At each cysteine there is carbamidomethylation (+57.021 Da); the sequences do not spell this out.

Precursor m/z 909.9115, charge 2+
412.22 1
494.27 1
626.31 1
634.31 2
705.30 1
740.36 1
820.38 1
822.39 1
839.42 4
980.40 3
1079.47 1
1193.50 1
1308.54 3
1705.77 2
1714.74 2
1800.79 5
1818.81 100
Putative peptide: NPVTVDNVCADASANSGK, probability 0.90
PTMs: only the fixed ones
Chemical formula: C72H119N23O30S
Calculated mass: 1817.8214 Da
Precursor mass error: -7.1 ppm
Cleavages seen: 7 of 17
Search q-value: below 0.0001
Protein: Ubiquitin interaction motif protein (PDIGIT_LOCUS6448, A0A9W4XLZ1)
Residues: 592-609
Taxon: Periconia digitata
Residues whose order the peaks leave open: N1-T4, A10-D11, A12-K18
Peak assignments:
b4: 412.22
b6: 626.31
y7: 634.31
y9: 820.38
b8-NH3: 822.39
b8: 839.42
y10: 980.40
y11: 1079.47
y13: 1308.54
precursor: 1818.81

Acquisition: Source organism: Periconia digitata. Recorded for this sample: strain: Y3 (CNCM I-4278); material: mycelium. Proteins were cut into peptides with trypsin. Instrument: timsTOF Pro.